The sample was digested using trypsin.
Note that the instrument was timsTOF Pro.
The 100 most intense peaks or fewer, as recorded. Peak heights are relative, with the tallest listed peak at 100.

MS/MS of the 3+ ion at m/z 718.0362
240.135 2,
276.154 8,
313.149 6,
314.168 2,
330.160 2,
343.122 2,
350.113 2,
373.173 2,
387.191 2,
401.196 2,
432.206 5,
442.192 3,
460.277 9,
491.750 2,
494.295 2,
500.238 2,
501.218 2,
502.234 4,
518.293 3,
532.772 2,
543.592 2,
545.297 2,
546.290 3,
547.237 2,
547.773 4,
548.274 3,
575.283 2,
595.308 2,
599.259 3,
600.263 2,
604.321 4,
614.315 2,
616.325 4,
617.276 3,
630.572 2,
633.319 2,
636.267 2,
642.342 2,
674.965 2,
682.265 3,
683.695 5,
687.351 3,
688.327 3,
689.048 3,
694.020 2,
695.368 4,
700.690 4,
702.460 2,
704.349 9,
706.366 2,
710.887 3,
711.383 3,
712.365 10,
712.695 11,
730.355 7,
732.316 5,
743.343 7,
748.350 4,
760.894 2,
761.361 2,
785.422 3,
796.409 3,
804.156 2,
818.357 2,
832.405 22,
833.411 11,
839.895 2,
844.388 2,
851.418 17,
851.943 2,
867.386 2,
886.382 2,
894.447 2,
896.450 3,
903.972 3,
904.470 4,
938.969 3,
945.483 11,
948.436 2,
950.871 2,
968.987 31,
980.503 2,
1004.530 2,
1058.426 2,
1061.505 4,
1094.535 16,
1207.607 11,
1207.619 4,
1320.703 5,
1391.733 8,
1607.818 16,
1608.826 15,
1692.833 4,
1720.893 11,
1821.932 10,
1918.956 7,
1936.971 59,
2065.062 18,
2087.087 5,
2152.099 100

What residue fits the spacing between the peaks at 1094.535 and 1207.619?
The peaks are 113.084 apart, matching leucine or isoleucine (L/I) with residue mass 113.084.

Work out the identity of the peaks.
m/z 276.154: y2
m/z 313.149: b3-18
m/z 314.168: internal EAI
m/z 330.160: y3-17
m/z 432.206: b4
m/z 460.277: y4
m/z 545.297: b5
m/z 547.773: y9^2
m/z 548.274: y9^2 isotope
m/z 595.308: y10-18^2
m/z 604.321: y10^2
m/z 614.315: b6-18
m/z 642.342: b12-18^2
m/z 704.349: y6
m/z 712.365: prec-17^3
m/z 712.695: prec-17^3 isotope
m/z 743.343: b7-18
m/z 760.894: y13^2
m/z 761.361: b7
m/z 832.405: b8
m/z 833.411: b8 isotope
m/z 851.418: y7
m/z 851.943: y15-18^2
m/z 894.447: b16-18^2
m/z 938.969: b17^2
m/z 945.483: b9
m/z 968.987: y17^2
m/z 1094.535: y9
m/z 1207.619: y10
m/z 1320.703: y11
m/z 1391.733: y12
m/z 1607.818: y14
m/z 1608.826: y14 isotope
m/z 1692.833: b15
m/z 1720.893: y15
m/z 1821.932: y16
m/z 1918.956: y17-18
m/z 1936.971: y17
m/z 2065.062: y18
m/z 2152.099: prec

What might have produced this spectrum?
{"SKDTLSEAILDKFEDLAEK": 0.99}

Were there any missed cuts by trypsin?
The sequence shows 2: after K2 and K12.

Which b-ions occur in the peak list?
b4, b5, b7, b8, b9, b15 and b17.

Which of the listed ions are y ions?
y2, y4, y6, y7, y9, y10, y11, y12, y13, y14, y15, y16, y17 and y18.